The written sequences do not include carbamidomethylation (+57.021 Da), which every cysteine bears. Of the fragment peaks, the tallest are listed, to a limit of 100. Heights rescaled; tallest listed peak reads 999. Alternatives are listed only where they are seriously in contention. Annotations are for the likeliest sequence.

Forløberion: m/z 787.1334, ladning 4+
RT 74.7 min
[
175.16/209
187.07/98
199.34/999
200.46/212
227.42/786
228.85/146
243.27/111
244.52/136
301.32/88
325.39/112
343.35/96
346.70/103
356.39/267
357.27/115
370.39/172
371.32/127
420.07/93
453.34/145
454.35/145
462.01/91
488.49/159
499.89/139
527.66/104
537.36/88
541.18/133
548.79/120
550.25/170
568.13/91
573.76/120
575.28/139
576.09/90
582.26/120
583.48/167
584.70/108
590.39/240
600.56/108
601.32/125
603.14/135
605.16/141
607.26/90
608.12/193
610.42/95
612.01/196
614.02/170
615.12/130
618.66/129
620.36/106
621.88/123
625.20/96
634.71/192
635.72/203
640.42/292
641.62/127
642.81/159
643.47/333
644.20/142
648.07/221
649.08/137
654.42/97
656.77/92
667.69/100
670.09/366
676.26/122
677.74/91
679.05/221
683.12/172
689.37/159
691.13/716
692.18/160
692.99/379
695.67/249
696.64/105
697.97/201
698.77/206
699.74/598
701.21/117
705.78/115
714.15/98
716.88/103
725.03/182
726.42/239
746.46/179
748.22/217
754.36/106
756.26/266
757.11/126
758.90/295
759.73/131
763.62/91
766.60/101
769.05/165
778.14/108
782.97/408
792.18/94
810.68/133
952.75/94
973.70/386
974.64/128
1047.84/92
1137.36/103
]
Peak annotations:
| m/z | ion |
|---|---|
| 175.16 | y(1) |
| 199.34 | a(2) |
| 227.42 | b(2) or y(3)++ |
| 356.39 | b(3) |
| 453.34 | y(3) |
| 590.39 | y(4) |
| 601.32 | b(5) |
| 691.13 | y(5) |
| 692.18 | y(5) M+1 |
| 699.74 | y(11)++ |
| 725.03 | b(13)++ |
| 973.70 | y(25)+++ |
Possible sequences:
1. LLEMNLMHAPQVADAILGNQM(ox)FTHYDR picked at isotope +1	70%
2. LLEMNLMHAPQVADAILGN(deam)QM(ox)FTHYDR	10%
3. LLEMNLMHAPQVADAILGNQ(deam)M(ox)FTHYDR	5%

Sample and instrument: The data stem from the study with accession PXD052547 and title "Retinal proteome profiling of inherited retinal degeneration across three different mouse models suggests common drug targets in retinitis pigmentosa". Taxon: Mus musculus. The sample: material: retina; genotype: RhoP23H/WT heterozygous; health: retinitis pigmentosa model (autosomal dominant). The digesting enzyme was trypsin. Acquisition: HCD on Orbitrap Fusion Lumos. The fragment scans are low resolution (about ±0.5 m/z).